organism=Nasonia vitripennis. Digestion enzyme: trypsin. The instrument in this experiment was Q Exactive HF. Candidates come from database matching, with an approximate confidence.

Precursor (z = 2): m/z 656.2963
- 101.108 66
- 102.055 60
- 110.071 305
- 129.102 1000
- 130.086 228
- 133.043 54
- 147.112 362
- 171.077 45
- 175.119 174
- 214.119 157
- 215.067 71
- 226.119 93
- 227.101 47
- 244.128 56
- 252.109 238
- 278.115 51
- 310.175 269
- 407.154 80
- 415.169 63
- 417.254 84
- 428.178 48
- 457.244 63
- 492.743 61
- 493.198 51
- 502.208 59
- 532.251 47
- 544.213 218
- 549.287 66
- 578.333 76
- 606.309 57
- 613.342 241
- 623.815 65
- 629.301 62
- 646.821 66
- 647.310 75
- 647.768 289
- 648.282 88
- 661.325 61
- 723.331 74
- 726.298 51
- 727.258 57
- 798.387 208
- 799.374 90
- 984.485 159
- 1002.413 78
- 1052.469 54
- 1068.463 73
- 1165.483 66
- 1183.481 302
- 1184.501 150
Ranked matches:
1) KDESEHEFYK, 0.99
Chemical formula: C58H82N14O21; Calculated mass: 1310.5779 Da; Bonds covered: 6 of 9; Taxon: Nasonia vitripennis
Ions assigned:
ion	m/z
y(1)	147.112
y(2)	310.175
y(3)	457.244
y(8)	1068.463
y(9)	1183.481
b(2)	244.128
b(6)	726.298
b(7) 2+	428.178
b(8)	1002.413
b(9)	1165.483
y(1)-H2O	129.102
y(1)-NH3	130.086
b(2)-H2O	226.119
b(2)-NH3	227.101
b(8)-NH3 2+	493.198
a(1)	101.108
imm E	102.055
imm H	110.071